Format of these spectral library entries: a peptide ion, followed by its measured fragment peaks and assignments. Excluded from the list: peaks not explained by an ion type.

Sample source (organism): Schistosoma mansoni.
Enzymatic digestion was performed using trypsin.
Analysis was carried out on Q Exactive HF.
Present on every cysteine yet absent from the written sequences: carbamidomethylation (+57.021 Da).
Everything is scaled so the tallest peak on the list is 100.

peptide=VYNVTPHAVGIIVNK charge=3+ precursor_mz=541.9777
129.102	54	y1-H2O+
130.086	9	y1-NH3+
136.075	100	immonium Y
147.113	19	y1+
228.134	3	internal AVG
235.144	43	a2+
244.129	6	y2-NH3+
261.155	21	y2+
263.139	8	b2+
341.218	4	internal AVGI
360.223	7	y3+
475.791	4	y9++
643.412	6	y6+
742.477	5	y7+
813.519	22	y8+
1047.628	29	y10+
Confidence: almost certain

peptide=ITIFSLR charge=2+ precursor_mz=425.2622
86.097	100	immonium L/I
120.080	10	immonium F
158.092	3	y1-NH3+
175.119	9	y1+
187.144	21	a2+
197.129	5	b2-H2O+
215.138	4	b2+
375.234	10	y3+
522.302	37	y4+
635.385	32	y5+
736.435	16	y6+
Confidence: almost certain